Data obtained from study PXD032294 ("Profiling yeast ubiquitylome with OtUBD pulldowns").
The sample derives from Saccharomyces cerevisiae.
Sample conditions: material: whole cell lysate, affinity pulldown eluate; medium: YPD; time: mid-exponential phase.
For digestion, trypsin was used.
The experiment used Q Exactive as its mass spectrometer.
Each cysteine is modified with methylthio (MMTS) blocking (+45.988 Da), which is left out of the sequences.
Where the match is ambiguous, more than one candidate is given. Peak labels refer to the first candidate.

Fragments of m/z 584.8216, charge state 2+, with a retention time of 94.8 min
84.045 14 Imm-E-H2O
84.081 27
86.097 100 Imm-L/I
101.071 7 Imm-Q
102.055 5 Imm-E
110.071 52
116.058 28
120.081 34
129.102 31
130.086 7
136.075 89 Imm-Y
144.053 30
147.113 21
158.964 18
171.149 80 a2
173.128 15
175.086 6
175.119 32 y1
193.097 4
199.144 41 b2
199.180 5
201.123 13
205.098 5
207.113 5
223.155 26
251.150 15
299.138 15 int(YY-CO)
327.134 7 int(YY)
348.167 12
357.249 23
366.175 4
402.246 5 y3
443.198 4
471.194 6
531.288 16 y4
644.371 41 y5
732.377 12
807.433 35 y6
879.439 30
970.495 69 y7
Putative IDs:
1) VVYYLEQVR 99%
Elemental formula: C55H85N13O15
Calculated mass: 1167.6288 Da
Mass error: -0.1 ppm
Share of listed intensity explained: 56%
Cleavages seen: 6 of 8
Species: Saccharomyces cerevisiae
Observed mass: 1167.629 Da
Order not fixed by the main ion series: Q7-V8